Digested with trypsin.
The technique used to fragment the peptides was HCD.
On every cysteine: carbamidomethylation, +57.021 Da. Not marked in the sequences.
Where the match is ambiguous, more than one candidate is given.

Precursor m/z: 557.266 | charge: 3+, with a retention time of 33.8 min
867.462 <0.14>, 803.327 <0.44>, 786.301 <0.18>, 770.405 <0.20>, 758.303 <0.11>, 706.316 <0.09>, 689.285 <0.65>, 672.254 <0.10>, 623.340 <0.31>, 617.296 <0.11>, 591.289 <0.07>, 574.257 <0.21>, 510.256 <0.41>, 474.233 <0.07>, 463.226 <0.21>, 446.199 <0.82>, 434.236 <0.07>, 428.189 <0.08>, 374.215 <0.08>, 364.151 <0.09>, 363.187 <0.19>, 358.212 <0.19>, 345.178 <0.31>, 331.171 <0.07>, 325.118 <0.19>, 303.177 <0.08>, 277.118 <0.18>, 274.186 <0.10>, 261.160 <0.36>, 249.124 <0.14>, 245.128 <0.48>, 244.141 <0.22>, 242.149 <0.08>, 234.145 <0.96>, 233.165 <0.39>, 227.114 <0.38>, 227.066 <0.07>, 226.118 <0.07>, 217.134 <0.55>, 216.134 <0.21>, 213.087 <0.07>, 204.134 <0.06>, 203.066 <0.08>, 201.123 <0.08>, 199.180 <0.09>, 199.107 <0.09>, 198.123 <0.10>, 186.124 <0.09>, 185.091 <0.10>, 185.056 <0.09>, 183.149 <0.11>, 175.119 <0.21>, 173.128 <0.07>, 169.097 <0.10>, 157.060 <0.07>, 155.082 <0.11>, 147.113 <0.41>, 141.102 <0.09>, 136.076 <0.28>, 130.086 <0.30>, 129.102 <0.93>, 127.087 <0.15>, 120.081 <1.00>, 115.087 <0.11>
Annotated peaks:
120.081 Imm-F
129.102 y1-H2O
130.086 y1-NH3
147.113 y1
185.056 internal-SD-H2O
203.066 internal-SD
216.134 y2-H2O
217.134 internal-PF-CO
227.114 b2-NH3
233.165 internal-FI-CO
234.145 y2
244.141 b2
245.128 internal-PF
249.124 internal-FE-CO
261.160 internal-FI
277.118 internal-FE
303.177 a3
331.171 b3
345.178 y3-H2O
358.212 internal-PFI
363.187 y3
364.151 internal-FES
428.189 b4-H2O
434.236 y7++
446.199 b4
510.256 y4
574.257 b5
623.340 y5
672.254 b6-NH3
689.285 b6
770.405 y6
786.301 b7-NH3
803.327 b7
867.462 y7
Proposed peptides:
  SRSDQDNPFIFESK | 99%
Modified residues: none
Calculated mass: 1668.7744 Da
Share of listed intensity explained: 78%
Backbone bonds with an ion: 12 of 13
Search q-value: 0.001
Order not shown by the fragments: S1-R2